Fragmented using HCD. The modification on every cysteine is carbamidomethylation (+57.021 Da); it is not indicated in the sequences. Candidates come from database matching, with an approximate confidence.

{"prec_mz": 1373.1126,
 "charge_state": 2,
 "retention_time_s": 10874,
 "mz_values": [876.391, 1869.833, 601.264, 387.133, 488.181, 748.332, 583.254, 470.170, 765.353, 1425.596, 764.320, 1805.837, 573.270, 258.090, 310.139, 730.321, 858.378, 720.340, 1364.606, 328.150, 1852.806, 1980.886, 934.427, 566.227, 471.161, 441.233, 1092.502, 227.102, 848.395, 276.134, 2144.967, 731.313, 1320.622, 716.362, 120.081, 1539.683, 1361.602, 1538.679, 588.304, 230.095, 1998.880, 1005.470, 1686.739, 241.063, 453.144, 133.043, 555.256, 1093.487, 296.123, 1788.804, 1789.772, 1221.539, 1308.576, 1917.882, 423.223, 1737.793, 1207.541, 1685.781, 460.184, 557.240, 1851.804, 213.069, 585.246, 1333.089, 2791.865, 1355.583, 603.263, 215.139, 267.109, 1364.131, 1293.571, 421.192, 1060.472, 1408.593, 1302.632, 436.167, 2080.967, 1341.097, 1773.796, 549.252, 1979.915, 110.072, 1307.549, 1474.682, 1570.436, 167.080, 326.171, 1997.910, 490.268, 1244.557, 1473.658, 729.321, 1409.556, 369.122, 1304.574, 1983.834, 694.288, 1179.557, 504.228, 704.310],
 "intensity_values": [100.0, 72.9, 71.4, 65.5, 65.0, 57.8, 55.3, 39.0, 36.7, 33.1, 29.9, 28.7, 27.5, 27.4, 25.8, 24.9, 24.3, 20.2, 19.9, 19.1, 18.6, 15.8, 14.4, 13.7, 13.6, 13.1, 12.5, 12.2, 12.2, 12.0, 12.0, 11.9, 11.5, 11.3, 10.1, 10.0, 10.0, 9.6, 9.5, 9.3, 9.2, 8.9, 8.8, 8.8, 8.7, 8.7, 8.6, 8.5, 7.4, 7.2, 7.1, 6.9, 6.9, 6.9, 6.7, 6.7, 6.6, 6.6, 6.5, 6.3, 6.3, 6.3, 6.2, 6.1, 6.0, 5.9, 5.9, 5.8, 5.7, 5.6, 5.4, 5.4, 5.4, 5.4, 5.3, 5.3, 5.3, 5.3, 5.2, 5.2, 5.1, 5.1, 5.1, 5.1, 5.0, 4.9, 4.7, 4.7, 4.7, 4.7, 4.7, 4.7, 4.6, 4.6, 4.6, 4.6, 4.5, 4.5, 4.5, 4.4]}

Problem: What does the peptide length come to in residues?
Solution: 24 residues long.

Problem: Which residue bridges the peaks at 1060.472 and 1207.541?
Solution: For a gap of 147.069, the match is phenylalanine (F), with residue mass 147.068.

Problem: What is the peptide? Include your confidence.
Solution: CPETLFQPSFIGM[Oxidation]ESAGIHETTYN (secure, 99%)

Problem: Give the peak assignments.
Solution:
mz,ion
110.072,H immonium
120.081,F immonium
133.043,a(1)
215.139,int(TL)
227.102,int(PE)
230.095,a(2)
258.090,b(2)
267.109,int(HE)
276.134,int(FQ)
296.123,y(2)
310.139,int(PET-H2O)
328.150,int(PET)
369.122,b(3)-H2O
387.133,b(3)
441.233,int(PETL)
460.184,a(4)
470.170,b(4)-H2O
488.181,b(4)
490.268,int(TLFQ)
573.270,a(5)
583.254,b(5)-H2O
588.304,int(PETLF)
601.264,b(5)
716.362,int(PETLFQ)
720.340,a(6)
730.321,b(6)-H2O
748.332,b(6)
764.320,y(6)
848.395,a(7)
858.378,b(7)-H2O
876.391,b(7)
934.427,y(8)
1005.470,y(9)
1060.472,b(9)
1092.502,y(10)
1207.541,b(10)
1221.539,y(11)
1244.557,y(22)²⁺
1302.632,b(11)-H2O
1304.574,y(12)-CH4SO
1320.622,b(11)
1361.602,y(13)-CH4SO
1364.606,prec-NH3²⁺
1425.596,y(13)
1474.682,y(14)-CH4SO
1538.679,y(14)
1539.683,y(14) M+1
1805.837,y(17)-CH4SO
1851.804,b(17)-NH3
1852.806,y(17)-NH3
1869.833,y(17)
1997.910,y(18)
2080.967,y(19)-CH4SO
2144.967,y(19)

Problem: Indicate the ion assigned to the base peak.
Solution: The ion b(7) accounts for m/z 876.391: the first 7 residues (CPETLFQ), charge 1+.